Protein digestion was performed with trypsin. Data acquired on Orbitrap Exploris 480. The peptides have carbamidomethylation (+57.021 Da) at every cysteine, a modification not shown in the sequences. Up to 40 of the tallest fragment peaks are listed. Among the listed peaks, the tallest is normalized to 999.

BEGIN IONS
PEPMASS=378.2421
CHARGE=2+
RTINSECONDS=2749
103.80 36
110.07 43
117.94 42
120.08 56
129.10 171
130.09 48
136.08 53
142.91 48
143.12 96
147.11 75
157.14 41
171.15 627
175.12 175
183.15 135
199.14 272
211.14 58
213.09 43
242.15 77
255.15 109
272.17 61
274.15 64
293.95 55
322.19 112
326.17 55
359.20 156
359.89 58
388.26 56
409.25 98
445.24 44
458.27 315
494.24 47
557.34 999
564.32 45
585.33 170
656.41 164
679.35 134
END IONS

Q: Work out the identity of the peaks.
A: 175.12 [y1]; 272.17 [y2]; 359.20 [y3]; 458.27 [y4]; 557.34 [y5]; 656.41 [y6]; 199.14 [b2]; 255.15 [y2-NH3]; 171.15 [a2]

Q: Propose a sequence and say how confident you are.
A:
  VVVVSPR (prob. 0.99)

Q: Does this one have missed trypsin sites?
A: None were missed.

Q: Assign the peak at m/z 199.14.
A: The identity of the m/z 199.14 peak is b2: the first 2 residues (VV), charge 1+.

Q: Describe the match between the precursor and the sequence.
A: The calculated m/z is 378.2423, so the error is -0.6 ppm.

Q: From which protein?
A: External NADH-ubiquinone oxidoreductase 1, mitochondrial (NDE1, P40215), residues 138 to 144.